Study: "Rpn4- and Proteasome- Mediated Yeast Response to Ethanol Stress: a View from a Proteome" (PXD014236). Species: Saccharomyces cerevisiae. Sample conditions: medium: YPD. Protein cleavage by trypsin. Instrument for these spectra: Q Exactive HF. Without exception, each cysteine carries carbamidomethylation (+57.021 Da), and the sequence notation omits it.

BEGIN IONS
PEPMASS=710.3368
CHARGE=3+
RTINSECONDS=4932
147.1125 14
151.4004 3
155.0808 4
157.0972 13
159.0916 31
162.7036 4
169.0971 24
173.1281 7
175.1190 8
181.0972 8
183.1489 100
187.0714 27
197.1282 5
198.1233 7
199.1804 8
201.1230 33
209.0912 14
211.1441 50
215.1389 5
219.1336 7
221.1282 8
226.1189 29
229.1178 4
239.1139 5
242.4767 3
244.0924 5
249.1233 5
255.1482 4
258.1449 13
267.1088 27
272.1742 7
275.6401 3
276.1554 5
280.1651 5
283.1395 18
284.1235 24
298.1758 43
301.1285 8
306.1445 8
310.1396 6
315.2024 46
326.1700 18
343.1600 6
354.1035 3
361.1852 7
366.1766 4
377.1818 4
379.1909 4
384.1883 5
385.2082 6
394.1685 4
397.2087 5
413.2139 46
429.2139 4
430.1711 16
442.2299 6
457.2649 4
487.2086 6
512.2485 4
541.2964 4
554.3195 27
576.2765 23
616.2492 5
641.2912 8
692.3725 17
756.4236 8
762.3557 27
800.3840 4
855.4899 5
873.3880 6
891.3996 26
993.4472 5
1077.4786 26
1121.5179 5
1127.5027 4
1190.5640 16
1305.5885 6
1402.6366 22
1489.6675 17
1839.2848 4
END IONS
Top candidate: GSVGEPISPDLWEWYHEK, very strong
Monoisotopic mass: 2127.9902 Da
Precursor mass error: -0.8 ppm
Explained intensity: 43%
Bond coverage: 11 of 17
Protein match: Acetyl-coenzyme A synthetase 2 (ACS2, P52910)
Residues: 398-415
Protein's organism: Saccharomyces cerevisiae
Precursor neutral mass: 2127.989 Da
Residues whose order the peaks leave open: G1-I7
Marked peaks:
y1	147.11
imm(W)	159.09
b3-18	226.12
y2-18	258.14
y2	276.16
int PIS-18	280.17
b4-18	283.14
int GEP	284.12
int PIS	298.18
int PDL	326.17
int GEPI	397.21
y3	413.21
int LWE	429.21
int YHE	430.17
int WYH	487.21
int PDLW	512.25
y4	576.28
int EWYH	616.25
int PDLWE	641.29
y5	762.36
y6-18	873.39
y6	891.40
y7	1077.48
y8	1190.56
y9	1305.59
y10	1402.64
y11	1489.67